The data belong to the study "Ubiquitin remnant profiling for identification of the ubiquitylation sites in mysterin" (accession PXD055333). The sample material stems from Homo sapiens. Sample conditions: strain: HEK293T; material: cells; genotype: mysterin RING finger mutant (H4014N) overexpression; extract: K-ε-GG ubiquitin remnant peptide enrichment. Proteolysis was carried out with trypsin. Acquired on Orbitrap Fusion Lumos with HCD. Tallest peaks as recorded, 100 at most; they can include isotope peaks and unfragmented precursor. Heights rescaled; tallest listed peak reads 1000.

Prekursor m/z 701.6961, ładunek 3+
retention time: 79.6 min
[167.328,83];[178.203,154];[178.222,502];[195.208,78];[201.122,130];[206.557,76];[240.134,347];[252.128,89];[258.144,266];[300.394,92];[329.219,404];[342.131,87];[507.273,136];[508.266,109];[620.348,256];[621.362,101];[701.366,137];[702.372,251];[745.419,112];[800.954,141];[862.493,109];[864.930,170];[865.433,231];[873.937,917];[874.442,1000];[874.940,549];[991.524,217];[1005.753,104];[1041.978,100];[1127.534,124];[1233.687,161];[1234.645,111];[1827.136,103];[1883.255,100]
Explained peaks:
201.122,b_2+
240.134,b_3-H2O+
258.144,b_3+
342.131,internal-PED
507.273,y_4+
620.348,y_5+
862.493,y_7+
864.930,y_14-H2O++
865.433,y_14-NH3++
873.937,y_14++
874.442,y_14++ isotope
874.940,y_14++ 2nd isotope
991.524,y_8+
Likeliest peptide: LSGVPEDATK(gg)EEILNAFR
Estimated confidence: probable
Modifications: a diglycine remnant of ubiquitin on K10; Precursor error: +1.0 ppm; Share of listed intensity explained: 58%; Bonds covered: 7 of 17; Protein match: RNA-binding protein 6 (RBM6, P78332); Location: 460-477; Neutral mass: 2102.066 Da; Residues the ladder does not order: L1-S2, P5-K10, E12-I13, N15-R18